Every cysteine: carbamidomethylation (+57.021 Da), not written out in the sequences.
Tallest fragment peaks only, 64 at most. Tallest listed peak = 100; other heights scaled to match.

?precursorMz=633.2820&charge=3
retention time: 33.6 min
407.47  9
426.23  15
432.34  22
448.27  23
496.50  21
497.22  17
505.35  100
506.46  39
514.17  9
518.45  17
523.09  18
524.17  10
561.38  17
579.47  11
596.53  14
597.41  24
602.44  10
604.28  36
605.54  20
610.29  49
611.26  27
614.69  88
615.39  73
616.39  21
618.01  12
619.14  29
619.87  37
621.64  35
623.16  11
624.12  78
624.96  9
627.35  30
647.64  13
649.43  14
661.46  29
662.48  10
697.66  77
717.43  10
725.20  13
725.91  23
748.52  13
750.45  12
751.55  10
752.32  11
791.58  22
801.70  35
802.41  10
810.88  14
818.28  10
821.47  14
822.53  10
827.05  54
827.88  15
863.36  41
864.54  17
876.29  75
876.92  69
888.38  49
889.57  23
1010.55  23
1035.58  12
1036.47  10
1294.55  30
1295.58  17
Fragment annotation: 448.27: y4 | 505.35: y5 | 604.28: y6 | 661.46: y7 | 748.52: y8 | 863.36: y9 | 432.34: y9 2+ | 1010.55: y10 | 426.23: b3 | 888.38: b7 | 1035.58: b8 | 518.45: b8 2+ | 1294.55: b11 | 697.66: b12 2+ | 725.91: b13 2+ | 791.58: b14 2+ | 827.05: b15 2+ | 876.29: b16 2+ | 610.29: b5-H2O or b10-H2O 2+ | 506.46: y5 isotope | 662.48: y7 isotope | 864.54: y9 isotope | 889.57: b7 isotope | 1295.58: b11 isotope
Peptide candidates:
#1 YDFSDPYFDSGVGMAVK (confidence 0.99)
Mods: none
Elemental formula: C87H120N18O28S
Theoretical neutral mass: 1896.8240 Da
Error: +0.1 ppm
Share of listed intensity explained: 48%
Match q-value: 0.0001
From protein: Glutamine ABC transporter substrate-binding protein (B2M23_07330, A0AAC9QTI4)
Position in protein: 113-129
Precursor neutral mass: 1896.824 Da
Residues whose order the peaks leave open: Y1-F3, S4-Y7

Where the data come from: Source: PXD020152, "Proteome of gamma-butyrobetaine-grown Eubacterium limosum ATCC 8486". Origin (species): Eubacterium limosum. Conditions of this sample: strain: ATCC 8486; genome: CP019962.1; material: cells; treatment: gamma-butyrobetaine as growth substrate; dose: 50 mM; medium: defined anaerobic low salt medium. Cleaved with trypsin. Acquisition was done on Orbitrap Fusion. Fragment m/z values are accurate only to about 0.5.